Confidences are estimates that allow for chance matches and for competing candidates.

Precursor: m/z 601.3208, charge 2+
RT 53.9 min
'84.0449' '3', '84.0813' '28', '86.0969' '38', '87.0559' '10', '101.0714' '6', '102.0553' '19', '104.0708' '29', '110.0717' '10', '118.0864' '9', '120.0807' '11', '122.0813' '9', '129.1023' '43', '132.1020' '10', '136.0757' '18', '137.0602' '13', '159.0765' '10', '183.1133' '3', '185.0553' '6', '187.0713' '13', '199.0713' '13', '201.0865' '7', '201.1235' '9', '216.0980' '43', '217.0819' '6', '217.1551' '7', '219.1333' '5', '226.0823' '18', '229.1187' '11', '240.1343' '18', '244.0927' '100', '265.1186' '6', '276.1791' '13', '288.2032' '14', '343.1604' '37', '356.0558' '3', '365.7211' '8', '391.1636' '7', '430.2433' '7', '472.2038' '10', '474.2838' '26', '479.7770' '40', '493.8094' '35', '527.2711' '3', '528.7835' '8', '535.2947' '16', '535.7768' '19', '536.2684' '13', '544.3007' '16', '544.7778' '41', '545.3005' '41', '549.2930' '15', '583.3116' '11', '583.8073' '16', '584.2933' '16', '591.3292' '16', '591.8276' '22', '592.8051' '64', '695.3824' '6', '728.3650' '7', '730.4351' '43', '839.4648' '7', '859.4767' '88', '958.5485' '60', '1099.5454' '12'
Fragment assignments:
132.10	y1 +L
288.20	y2 +R
474.28	y3 +W
730.44	y5 +KQ
365.72	y5^2+
859.48	y6 +E
430.24	y6^2+
958.55	y7 +V
479.78	y7^2+
544.30	y8^2+ +E
244.09	b2 +NE
343.16	b3 +V
472.20	b4 +E
728.37	b6 +KQ
535.78	b8^2+ +WR
535.29	y8-18^2+
226.08	b2-18
87.06	a1
216.10	a2
592.81	prec-17^2+
201.12	internal-EV-28
229.12	internal-EV
84.04	immonium E-18
84.08	immonium K-17
86.10	immonium L/I
101.07	immonium Q
102.06	immonium E
First choice: NEVEKQWRL (99%)
Modifications: none
Chemical formula: C53H84N16O16
Monoisotopic mass: 1200.6251 Da
Mass error: +1.6 ppm
Organism: Homo sapiens
Observed mass: 1200.627 Da
Order not fixed by the main ion series: K5-Q6

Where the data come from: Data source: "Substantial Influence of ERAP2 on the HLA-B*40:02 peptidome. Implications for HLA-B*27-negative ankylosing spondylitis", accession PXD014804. Species: Homo sapiens. Protease treatment was omitted before the peptides were measured. Fragmentation: HCD; instrument: Q Exactive.